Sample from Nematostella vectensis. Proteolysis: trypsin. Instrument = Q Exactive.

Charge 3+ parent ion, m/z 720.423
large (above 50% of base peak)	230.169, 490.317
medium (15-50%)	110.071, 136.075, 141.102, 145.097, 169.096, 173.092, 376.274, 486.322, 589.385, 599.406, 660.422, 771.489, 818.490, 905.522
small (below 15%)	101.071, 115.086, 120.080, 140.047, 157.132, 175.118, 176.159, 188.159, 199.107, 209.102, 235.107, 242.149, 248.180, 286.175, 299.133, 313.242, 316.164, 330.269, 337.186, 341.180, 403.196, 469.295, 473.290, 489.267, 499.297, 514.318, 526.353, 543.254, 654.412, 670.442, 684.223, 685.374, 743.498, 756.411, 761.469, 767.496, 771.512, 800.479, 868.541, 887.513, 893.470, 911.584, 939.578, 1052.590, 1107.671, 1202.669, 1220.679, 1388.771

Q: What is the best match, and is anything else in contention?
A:
- TAIQK[TMT6plex]PAPAFSGTAVNK[TMT6plex] (confidence 99%)

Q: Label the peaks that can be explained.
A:
imm(Q)	101.071
imm(F)	120.080
internal-PA-CO	141.102
a2	145.097
internal-PA	169.096
b2	173.092
whole tag	230.169
internal-FS	235.107
internal-IQ	242.149
b3	286.175
internal-PAF	316.164
internal-PAPA	337.186
y1	376.274
internal-PAFS	403.196
y2-NH3	473.290
internal-QK[TMT6plex]	486.322
y2	490.317
internal-K[TMT6plex]PA	526.353
y3	589.385
internal-IQK[TMT6plex]	599.406
internal-QK[TMT6plex]PA	654.412
y4	660.422
internal-AIQK[TMT6plex]	670.442
a5	743.498
y5	761.469
b5	771.489
y6-H2O	800.479
y6	818.490
b6	868.541
y7-H2O	887.513
y7	905.522
a7	911.584
b7	939.578
y8	1052.590
b9	1107.671
y10-H2O	1202.669
y10	1220.679
y12	1388.771

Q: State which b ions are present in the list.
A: b2, b3, b5, b6, b7 and b9.

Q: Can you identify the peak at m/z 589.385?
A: The ion y3 accounts for m/z 589.385: the last 3 residues (VNK), charge 1+.

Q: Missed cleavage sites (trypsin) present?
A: No site was missed.

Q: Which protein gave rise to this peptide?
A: thioredoxin-dependent peroxiredoxin (NEMVEDRAFT_v1g198315, A7RK73), residues 4 to 20.